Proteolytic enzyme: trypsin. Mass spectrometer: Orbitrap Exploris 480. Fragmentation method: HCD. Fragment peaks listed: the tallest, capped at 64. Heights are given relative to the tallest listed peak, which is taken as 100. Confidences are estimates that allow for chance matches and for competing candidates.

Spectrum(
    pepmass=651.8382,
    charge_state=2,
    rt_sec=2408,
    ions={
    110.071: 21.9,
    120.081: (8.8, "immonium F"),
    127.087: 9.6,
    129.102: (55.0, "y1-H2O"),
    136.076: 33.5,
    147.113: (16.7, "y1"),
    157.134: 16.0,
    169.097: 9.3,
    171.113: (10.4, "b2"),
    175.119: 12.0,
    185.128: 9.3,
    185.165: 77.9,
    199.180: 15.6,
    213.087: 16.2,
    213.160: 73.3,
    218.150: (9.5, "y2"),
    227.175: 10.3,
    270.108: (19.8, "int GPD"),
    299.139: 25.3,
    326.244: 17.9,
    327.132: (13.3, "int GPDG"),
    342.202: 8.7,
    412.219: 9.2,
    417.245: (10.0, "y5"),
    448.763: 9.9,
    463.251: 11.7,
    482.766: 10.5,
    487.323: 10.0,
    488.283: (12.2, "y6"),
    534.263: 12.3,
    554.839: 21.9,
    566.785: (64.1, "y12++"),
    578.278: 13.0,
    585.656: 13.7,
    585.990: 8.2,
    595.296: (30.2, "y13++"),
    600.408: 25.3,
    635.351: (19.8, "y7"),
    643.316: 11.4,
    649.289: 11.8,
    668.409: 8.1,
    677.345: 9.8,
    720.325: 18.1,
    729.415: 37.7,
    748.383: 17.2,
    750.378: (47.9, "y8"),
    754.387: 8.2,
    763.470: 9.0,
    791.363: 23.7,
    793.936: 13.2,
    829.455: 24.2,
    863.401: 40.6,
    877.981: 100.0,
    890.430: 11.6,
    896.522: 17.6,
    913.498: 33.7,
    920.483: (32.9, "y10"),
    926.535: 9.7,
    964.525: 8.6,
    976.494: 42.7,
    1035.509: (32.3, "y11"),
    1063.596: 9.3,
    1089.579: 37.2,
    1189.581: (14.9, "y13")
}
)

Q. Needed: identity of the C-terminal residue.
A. K (lysine).

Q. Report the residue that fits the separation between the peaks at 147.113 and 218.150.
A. The spacing comes out at 71.037. That corresponds to alanine (A), residue mass 71.037.

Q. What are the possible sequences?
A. IGPDGLDFAGAAAK (almost certain)
Likely interfering peptide: VIILDAVDSGATK (2+, m/z 651.37): 213.160 (b2); 326.244 (b3); 463.251 (y5); 578.278 (y6); 677.345 (y7); 748.383 (y8); 976.494 (y10); 1089.579 (y11)